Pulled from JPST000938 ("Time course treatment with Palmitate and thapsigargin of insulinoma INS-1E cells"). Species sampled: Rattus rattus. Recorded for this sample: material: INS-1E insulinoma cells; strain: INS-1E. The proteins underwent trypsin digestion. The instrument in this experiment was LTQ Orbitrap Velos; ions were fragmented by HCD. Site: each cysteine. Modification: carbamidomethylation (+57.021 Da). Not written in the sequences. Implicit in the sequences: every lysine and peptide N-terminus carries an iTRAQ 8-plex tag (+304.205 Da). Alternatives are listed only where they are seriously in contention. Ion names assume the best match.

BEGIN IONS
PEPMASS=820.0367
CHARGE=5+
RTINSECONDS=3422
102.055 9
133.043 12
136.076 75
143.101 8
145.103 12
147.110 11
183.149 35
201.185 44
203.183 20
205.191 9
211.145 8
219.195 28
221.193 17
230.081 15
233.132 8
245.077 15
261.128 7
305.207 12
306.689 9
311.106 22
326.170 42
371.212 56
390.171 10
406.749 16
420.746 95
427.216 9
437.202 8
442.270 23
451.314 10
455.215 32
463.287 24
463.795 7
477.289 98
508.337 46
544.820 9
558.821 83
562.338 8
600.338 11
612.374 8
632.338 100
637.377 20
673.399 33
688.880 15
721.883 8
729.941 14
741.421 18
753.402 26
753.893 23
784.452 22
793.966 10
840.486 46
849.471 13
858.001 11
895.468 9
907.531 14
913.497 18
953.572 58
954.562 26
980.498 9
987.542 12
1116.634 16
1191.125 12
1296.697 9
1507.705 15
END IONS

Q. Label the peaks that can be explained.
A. 451.314 is y1 | 508.337 is y2 | 637.377 is y3 | 784.452 is y4 | 913.497 is y5 | 673.399 is y6^2 | 729.941 is y7^2 | 793.966 is y8^2 | 858.001 is y9^2 | 907.531 is y10^2 | 987.542 is y11^2 | 1191.125 is y14^2 | 442.270 is b1 | 612.374 is b3 | 306.689 is b3^2 | 741.421 is b4 | 371.212 is b4^2 | 840.486 is b5 | 420.746 is b5^2 | 953.572 is b6 | 477.289 is b6^2 | 1116.634 is b7 | 558.821 is b7^2 | 632.338 is b8^2 | 688.880 is b9^2 | 753.402 is b10^2 | 980.498 is b14^2 | 895.468 is y5-H2O | 849.471 is b12-H2O^2 | 183.149 is internal PI-CO | 211.145 is internal PI | 233.132 is internal M[Oxidation]I-CO | 245.077 is internal DE | 261.128 is internal M[Oxidation]I | 311.106 is internal YM[Oxidation] | 326.170 is internal PID | 390.171 is internal M[Oxidation]IE | 455.215 is internal EPID | 102.055 is immonium E | 133.043 is immonium C(cam) | 136.076 is immonium Y | 305.207 is whole tag | 753.893 is b10^2 M+1 | 954.562 is b6 M+1

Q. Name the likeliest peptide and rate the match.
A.
- HGLEVIYM[Oxidation]IEPIDEYCVQQLKEFEGK, almost certain

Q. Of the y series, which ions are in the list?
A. y1, y2, y3, y4, y5, y6, y7, y8, y9, y10, y11 and y14.

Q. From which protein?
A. Heat shock protein HSP 90-alpha (Hsp90aa1, P82995, Rattus norvegicus), residues 515 to 540 (other genes whose proteins hold it: 3).